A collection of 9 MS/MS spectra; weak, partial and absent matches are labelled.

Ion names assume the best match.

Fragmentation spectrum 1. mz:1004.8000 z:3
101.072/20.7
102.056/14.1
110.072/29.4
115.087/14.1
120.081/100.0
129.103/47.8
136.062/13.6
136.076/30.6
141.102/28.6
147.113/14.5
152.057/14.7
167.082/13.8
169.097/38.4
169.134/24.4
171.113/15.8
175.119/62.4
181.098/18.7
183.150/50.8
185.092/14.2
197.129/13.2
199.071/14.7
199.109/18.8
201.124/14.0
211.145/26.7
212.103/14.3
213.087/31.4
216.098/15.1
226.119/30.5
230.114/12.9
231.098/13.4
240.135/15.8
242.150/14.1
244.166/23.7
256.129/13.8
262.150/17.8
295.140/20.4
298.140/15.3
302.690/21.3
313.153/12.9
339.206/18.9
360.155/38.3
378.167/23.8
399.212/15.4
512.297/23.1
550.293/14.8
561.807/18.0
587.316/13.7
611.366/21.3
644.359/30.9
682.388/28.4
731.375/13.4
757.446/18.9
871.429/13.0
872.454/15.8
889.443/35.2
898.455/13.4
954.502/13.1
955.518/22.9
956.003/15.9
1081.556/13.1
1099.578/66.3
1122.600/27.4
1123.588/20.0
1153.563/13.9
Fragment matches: imm. F at 120.081, y11 at 1099.578, y1 at 175.119, b3-H2O at 360.155, y9 at 889.443, b2-H2O at 213.087, imm. Y at 136.076, b3 at 378.167, imm. Q at 101.072, int(PQS-H2O) at 295.140, int(GTG) at 216.098, y11^2 at 550.293, a1 at 102.056, y5 at 587.316, y7 at 731.375, b2 at 231.098, y9-H2O at 871.429, int(PQS) at 313.153
Hits:
1. ETFMPQSPPRN(+0.98)GAY(+79.97)AALPLGTGSPESVR via the M+1 peak, 0.50
2. ETFMPQS(+79.97)PPRNGAYAALPLGTGSPESVR via the M+2 peak, 0.30

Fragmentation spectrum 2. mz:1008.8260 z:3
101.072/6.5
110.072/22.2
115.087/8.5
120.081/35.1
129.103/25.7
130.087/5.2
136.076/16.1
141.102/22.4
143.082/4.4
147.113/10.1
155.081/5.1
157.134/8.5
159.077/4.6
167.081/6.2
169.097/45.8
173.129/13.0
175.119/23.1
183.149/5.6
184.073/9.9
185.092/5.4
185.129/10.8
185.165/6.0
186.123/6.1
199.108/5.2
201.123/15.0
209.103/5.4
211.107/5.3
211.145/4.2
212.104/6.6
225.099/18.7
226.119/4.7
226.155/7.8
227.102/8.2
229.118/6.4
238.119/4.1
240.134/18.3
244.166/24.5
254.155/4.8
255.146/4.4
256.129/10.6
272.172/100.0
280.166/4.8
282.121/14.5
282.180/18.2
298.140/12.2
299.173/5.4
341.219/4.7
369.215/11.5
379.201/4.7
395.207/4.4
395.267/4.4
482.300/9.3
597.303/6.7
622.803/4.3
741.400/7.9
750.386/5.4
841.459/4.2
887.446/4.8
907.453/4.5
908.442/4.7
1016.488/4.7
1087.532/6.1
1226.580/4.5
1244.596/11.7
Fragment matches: imm. F at 120.081, y1-H2O at 129.103, y2 at 244.166, imm. H at 110.072, int(PAL) at 282.180, b2 at 201.123, a2 at 173.129, y13-H3PO4 at 1244.596, b4 at 369.215, int(SPA) at 256.129, y1 at 147.113, b5 at 482.300, y2-H2O at 226.155, imm. Q at 101.072, y1-NH3 at 130.087, b3-H2O at 280.166, int(APG) at 226.119, a4 at 341.219, y9 at 907.453, int(PALI) at 395.267, y13-H3PO4^2 at 622.803, b16^2 at 841.459, int(SPA-H2O) at 238.119
Hits:
1. LSPALIAEHGKDIQHAPGS(+79.97)NPSSGFSTPK via the M+1 peak, 0.75
2. LSPALIAEHGKDIQHAPGSNPSSGFST(+79.97)PK via the M+1 peak, 0.05
Positional isomers that this scan does not fully resolve.

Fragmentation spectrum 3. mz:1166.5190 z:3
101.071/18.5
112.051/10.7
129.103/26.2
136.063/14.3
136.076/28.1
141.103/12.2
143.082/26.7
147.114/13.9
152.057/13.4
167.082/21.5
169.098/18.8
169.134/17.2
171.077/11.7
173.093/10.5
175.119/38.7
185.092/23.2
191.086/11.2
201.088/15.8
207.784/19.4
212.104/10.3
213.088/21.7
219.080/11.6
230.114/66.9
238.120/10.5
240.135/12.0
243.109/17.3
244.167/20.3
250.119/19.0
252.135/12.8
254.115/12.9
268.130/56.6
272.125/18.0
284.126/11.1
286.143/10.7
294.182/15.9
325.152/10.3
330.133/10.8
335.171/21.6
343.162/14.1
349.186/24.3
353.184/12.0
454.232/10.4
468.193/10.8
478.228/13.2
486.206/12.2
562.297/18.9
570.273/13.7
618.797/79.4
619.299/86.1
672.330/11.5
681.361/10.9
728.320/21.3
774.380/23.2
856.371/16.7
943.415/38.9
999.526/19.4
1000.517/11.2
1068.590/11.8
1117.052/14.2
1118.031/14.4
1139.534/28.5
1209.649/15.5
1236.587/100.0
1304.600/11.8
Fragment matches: none
Hits: no reliable match

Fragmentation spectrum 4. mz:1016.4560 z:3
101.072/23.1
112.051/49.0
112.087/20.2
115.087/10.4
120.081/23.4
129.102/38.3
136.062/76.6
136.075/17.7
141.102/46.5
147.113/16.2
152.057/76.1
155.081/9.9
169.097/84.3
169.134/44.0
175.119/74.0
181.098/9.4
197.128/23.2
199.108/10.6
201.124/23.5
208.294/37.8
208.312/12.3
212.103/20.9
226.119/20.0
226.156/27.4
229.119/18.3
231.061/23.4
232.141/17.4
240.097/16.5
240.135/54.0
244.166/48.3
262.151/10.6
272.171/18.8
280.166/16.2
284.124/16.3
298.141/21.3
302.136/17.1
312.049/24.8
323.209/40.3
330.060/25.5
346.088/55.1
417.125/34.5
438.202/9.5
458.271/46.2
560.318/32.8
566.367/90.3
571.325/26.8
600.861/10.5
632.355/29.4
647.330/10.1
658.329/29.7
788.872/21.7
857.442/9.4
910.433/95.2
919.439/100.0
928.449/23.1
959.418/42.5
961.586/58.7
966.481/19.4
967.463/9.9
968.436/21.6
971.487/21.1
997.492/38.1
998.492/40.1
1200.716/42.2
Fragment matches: y5 at 566.367, y9 at 961.586, b3 at 346.088, y2 at 244.166, y12 at 1200.716, y1-H2O at 129.102, b4 at 417.125, y2-H2O at 226.156, b2 at 231.061, imm. Q at 101.072, y1 at 147.113, y12^2 at 600.861
Hits:
1. DDDAMDIDT(+79.97)PAAGTT(+79.97)PVPAAPVAQPPKPK via the M+1 peak, 0.55
2. DDDAMDIDTPAAGT(+79.97)T(+79.97)PVPAAPVAQPPKPK via the M+1 peak, 0.15
3. DDDAMDIDT(+79.97)PAAGT(+79.97)TPVPAAPVAQPPKPK via the M+1 peak, 0.15
Positional isomers that this scan does not fully resolve.

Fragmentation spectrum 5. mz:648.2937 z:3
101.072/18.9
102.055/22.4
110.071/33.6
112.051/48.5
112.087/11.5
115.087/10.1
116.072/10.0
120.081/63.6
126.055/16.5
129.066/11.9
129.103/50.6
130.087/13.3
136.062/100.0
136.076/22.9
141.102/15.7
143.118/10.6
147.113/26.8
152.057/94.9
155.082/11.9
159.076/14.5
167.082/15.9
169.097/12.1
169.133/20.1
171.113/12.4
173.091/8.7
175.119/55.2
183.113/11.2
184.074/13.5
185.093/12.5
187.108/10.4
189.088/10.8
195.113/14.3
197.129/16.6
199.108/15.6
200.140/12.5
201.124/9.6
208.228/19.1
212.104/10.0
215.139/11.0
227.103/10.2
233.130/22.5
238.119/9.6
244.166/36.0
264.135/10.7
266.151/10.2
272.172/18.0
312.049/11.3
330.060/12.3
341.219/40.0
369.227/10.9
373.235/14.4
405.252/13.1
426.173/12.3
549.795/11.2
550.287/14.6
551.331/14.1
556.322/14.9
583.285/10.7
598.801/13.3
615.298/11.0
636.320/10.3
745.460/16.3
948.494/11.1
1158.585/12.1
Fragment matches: y1-H2O at 129.103, y3 at 341.219, y2 at 244.166, imm. H at 110.071, y1 at 147.113, imm. E at 102.055, y7 at 745.460, y7^2 at 373.235, y1-NH3 at 130.087, y3^2 at 171.113, precursor-H3PO4^3 at 615.298
Hits:
1. HNTGS(+79.97)TSSDETPPPLPPK via the M+1 peak, 0.15
2. HNTGSTS(+79.97)SDETPPPLPPK via the M+1 peak, 0.05
3. HNTGSTSS(+79.97)DETPPPLPPK via the M+1 peak, 0.05
4. HNTGSTSSDET(+79.97)PPPLPPK via the M+1 peak, 0.05
Positional isomers that this scan does not fully resolve.

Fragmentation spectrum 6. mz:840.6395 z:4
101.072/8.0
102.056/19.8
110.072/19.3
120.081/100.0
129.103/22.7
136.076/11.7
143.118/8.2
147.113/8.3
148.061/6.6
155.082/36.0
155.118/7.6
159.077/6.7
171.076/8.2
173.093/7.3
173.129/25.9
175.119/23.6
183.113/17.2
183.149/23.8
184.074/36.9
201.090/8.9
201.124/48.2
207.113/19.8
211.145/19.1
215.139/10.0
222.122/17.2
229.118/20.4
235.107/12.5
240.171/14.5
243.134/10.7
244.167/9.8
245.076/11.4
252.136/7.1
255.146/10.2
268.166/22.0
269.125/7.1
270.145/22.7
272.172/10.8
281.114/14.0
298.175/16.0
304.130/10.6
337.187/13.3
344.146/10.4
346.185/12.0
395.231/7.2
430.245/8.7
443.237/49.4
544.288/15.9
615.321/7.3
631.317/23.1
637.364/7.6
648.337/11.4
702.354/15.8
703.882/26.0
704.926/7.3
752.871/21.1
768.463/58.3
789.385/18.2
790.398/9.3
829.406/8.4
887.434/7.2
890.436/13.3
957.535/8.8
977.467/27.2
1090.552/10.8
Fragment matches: imm. F at 120.081, b2 at 201.124, y10 at 977.467, a2 at 173.129, y1 at 175.119, y6 at 631.317, b3-H2O at 270.145, imm. E at 102.056, y4-NH3^2 at 207.113, imm. H at 110.072, y8 at 789.385, b2-H2O at 183.113, y5 at 544.288, y7 at 702.354, y9 at 890.436, y11 at 1090.552, y2 at 272.172, y2-NH3 at 255.146, y4 at 430.245
Hits:
1. LSSFSSLSTS(+79.97)PFEHVNHSMLLSTSASNSAPR via the M+1 peak, 0.30
2. LSSFSS(+79.97)LSTSPFEHVNHSMLLSTSASNSAPR via the M+1 peak, 0.15
3. LSSFSSLS(+79.97)TSPFEHVNHSMLLSTSASNSAPR via the M+1 peak, 0.10
4. LSSFS(+79.97)SLSTSPFEHVNHSMLLSTSASNSAPR via the M+1 peak, 0.10
Positional isomers that this scan does not fully resolve.

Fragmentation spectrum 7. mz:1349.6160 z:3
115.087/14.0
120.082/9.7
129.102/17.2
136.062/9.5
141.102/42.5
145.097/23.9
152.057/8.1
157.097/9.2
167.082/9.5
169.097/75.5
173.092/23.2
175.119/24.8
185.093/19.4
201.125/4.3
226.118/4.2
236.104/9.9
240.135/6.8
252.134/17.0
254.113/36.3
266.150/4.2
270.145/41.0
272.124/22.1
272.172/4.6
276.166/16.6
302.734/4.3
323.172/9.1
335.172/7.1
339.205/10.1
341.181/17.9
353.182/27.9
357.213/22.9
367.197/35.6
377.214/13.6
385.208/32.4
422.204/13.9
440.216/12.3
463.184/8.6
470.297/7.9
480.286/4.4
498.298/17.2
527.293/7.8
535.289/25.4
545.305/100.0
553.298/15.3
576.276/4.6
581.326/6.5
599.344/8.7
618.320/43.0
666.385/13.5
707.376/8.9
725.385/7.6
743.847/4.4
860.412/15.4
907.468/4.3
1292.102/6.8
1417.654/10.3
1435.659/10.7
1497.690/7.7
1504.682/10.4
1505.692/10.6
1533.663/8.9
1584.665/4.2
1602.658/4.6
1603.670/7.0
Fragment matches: y5 at 545.305, b3 at 270.145, int(PSS-H2O) at 254.113, y7^2 at 367.197, int(PSSI) at 385.208, int(PAPS) at 353.182, y1 at 175.119, a2 at 145.097, b2 at 173.092, int(PSS) at 272.124, b4 at 341.181, b3-H2O at 252.134, y2 at 276.166, int(PAPSSI) at 553.298, y3 at 377.214, int(PAPSS) at 440.216, y15-H3PO4 at 1435.659, b4-H2O at 323.172, b8-H2O at 707.376, int(PSSIIT) at 599.344, int(PYSD) at 463.184, y5-H2O at 527.293, b8 at 725.385, y16-H3PO4 M+1 at 1603.670, int(APA) at 240.135, y16-H3PO4 at 1602.658, int(PAP) at 266.150
Hits:
1. TAPAPSSIITSAPYSDLTETLTKS(+79.97)PTSSSSS(+79.97)STSPATTR via the M+1 peak, 0.35
2. TAPAPSSIITS(+79.97)APYSDLTETLTKSPTSSSSS(+79.97)STSPATTR via the M+1 peak, 0.10
3. TAPAPSSIITSAPYSDLTETLTKSPTSSSSS(+79.97)STS(+79.97)PATTR via the M+1 peak, 0.10
4. TAPAPSSIIT(+79.97)SAPYSDLTETLTKSPTSSSSS(+79.97)STSPATTR via the M+1 peak, 0.10
Positional isomers that this scan does not fully resolve.

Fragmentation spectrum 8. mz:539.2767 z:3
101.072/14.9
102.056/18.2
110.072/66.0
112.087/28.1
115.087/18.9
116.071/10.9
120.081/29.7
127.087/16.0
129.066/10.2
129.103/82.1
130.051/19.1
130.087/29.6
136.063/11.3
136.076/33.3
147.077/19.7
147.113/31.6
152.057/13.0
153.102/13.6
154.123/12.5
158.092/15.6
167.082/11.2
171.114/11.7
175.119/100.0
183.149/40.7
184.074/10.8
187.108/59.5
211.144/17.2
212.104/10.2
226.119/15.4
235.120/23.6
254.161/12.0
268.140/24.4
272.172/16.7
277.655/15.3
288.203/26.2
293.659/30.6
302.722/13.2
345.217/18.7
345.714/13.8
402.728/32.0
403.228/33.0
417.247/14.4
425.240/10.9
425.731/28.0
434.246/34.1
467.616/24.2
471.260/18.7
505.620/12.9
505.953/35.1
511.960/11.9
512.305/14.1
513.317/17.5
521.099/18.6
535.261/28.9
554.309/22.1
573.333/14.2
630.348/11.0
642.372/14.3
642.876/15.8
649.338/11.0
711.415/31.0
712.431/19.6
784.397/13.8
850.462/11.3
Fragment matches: y1 at 175.119, imm. H at 110.072, precursor-H3PO4^3 at 505.953, b6 at 711.415, imm. R-NH3 at 112.087, y2 at 288.203, y4 at 554.309, imm. E at 102.056, y1-NH3 at 158.092, y4^2 at 277.655, y3 at 417.247, b2 at 254.161
Hits:
1. RPGRLMT(+79.97)APHELR via the M+2 peak, 0.98
Backbone bonds with an ion: 6 of 12

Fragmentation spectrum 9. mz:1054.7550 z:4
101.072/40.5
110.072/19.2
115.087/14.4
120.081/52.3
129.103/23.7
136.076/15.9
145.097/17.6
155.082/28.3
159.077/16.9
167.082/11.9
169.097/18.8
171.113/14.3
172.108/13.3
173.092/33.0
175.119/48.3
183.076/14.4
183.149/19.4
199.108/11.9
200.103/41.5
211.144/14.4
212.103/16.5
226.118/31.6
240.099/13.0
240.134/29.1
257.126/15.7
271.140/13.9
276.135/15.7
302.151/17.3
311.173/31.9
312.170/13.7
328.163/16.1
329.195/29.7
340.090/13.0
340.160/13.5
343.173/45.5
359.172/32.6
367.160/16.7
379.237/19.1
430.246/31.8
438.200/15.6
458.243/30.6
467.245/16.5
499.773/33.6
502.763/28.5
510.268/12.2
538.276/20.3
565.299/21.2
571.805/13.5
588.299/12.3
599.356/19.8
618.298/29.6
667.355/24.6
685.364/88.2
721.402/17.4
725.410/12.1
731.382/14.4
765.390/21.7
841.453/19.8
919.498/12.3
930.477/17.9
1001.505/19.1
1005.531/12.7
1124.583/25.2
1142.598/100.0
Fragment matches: y12 at 1142.598, y7 at 685.364, imm. F at 120.081, y1 at 175.119, y4-NH3^2 at 200.103, imm. Q at 101.072, int(PGFG) at 359.172, int(PGFGV) at 458.243, y3 at 329.195, y12-H2O at 1124.583, y7-H2O at 667.355, y9 at 841.453, imm. H at 110.072, int(PGF) at 302.151, b2 at 159.077, int(QAQ) at 328.163, imm. Y at 136.076, y3-NH3 at 312.170, y12^2 at 571.805, b3 at 340.090
Hits:
1. TGT(+79.97)PN(+0.98)VYNPHIPIDHSLEYQFQAQQIPGFGVPTASPGR via the M+1 peak, 0.15
2. TGT(+79.97)PNVYN(+0.98)PHIPIDHSLEYQFQAQQIPGFGVPTASPGR via the M+1 peak, 0.15
3. TGT(+79.97)PNVYNPHIPIDHSLEYQFQAQQIPGFGVPTASPGR via the M+2 peak, 0.05
Either deamidation, or the instrument picked a heavier isotope.

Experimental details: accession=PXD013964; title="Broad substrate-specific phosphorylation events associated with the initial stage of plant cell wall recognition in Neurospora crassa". Organism: Neurospora crassa. Digestion of the proteins employed trypsin. Spectra from Q Exactive.